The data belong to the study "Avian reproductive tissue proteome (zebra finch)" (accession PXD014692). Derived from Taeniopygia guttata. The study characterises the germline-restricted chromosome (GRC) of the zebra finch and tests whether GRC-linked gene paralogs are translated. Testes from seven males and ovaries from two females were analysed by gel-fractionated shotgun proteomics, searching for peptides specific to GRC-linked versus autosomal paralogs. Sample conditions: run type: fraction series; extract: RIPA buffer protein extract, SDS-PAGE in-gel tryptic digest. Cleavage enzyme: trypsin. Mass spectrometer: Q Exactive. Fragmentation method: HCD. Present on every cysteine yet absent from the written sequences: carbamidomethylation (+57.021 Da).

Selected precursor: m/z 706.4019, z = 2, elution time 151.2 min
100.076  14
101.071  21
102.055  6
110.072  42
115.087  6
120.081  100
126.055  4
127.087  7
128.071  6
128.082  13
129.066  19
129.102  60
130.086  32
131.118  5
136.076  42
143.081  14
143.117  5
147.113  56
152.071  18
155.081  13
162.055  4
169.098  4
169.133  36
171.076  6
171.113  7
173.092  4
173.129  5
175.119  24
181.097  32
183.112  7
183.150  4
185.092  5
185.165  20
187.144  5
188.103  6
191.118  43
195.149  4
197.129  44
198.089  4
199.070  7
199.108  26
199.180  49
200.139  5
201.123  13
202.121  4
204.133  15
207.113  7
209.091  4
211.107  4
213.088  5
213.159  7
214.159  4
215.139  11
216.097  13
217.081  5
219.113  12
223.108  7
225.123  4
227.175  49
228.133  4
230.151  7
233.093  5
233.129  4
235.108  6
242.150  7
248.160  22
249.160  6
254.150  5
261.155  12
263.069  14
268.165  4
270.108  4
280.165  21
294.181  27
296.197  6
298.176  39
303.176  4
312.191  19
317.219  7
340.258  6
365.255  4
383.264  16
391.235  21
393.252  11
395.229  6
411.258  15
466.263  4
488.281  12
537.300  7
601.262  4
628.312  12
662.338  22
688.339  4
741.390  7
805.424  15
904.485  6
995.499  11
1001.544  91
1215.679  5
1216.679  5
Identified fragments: y1 +K 147.113, y2 +G 204.133, y3 +G 261.155, y5 +NI 488.281, y8 +VSM 805.424, y9 +V 904.485, y10 +P 1001.544, y12 +TL 1215.679, b2 +VP 197.129, b3 +T 298.176, b4 +L 411.258, y1-H2O 129.102, y1-NH3 130.086, y7-H2O 688.339, b3-H2O 280.165, b4-H2O 393.252, a2 169.133, a4 383.264, int. IGG 228.133, int. PTL-H2O 294.181, int. PVV 296.197, int. PTL 312.191, int. PVVSMN 628.312, y12 M+1 1216.679
Leading candidate: VPTLPVVSMNIGGK
Estimated probability: 0.99
Elemental formula: C63H110N16O18S
Calculated mass: 1410.7905 Da
Precursor mass error: -0.9 ppm
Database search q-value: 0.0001
From protein: Cathepsin D (CTSD, A0A674HIU5)
Residues: 318-331
Protein's organism: Taeniopygia guttata